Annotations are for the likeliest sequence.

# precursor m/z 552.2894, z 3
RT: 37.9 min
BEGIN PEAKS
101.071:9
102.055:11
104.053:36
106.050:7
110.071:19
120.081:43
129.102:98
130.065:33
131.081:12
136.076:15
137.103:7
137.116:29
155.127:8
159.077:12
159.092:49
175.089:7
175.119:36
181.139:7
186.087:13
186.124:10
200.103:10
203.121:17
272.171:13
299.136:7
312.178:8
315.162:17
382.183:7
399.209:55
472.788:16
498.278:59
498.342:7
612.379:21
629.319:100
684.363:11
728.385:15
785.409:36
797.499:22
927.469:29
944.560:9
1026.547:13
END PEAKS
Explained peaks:
| m/z | ion |
|---|---|
| 101.071 | imm Q |
| 104.053 | imm M |
| 110.071 | imm H |
| 159.092 | imm W |
| 175.119 | y1 |
| 200.103 | internal AQ |
| 312.178 | y2 |
| 315.162 | y5 2+ |
| 382.183 | y3-NH3 |
| 399.209 | y3 |
| 498.278 | y4 |
| 629.319 | y5 |
| 684.363 | b7 |
| 728.385 | y6 |
| 785.409 | y7 |
| 927.469 | b9 |
| 1026.547 | b10 |
Best match: KLAQAN[Deamidated]GWGVMVSHR
ID confidence: good
Runners-up: KLAQ[Deamidated]ANGWGVMVSHR [speculative]
PTMs: deamidation on N6
Precursor error: +3.3 ppm
Intensity explained: 55%
Protein: Alpha-enolase (ENO1, P06733)
Protein positions: 358-372
Taxon: Homo sapiens
Measured neutral mass: 1653.846 Da
Residues whose order the peaks leave open: K1-G7

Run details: The sample was taken from Homo sapiens. The sample: strain: MCF-7; material: cell lysate; method: SILAC, Q Exactive; silac pair: MCF-7 vs MCF-7 control. Fragmentation used: HCD.